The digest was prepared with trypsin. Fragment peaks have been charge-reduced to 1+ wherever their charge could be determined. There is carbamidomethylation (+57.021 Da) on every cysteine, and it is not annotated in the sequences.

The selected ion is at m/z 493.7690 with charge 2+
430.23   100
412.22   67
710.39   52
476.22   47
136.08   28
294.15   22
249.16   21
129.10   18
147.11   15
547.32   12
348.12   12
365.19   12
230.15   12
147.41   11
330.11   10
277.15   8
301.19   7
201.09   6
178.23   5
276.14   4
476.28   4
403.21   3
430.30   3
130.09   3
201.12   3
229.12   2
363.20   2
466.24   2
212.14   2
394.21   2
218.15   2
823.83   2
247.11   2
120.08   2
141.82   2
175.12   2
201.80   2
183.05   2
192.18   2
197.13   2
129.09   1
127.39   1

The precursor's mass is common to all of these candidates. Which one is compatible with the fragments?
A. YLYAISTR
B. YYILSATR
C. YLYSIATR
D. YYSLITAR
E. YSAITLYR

YLYAISTR (A). Matches (b and y ions) = 6 for A, 2 for B, 4 for C, 1 for D and 1 for E.

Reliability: 95%
Ions assigned: 136.08 = Imm-Y, 175.12 = y1, 249.16 = a2, 277.15 = b2, 363.20 = y3, 412.22 = a3, 476.28 = y4, 547.32 = y5, 710.39 = y6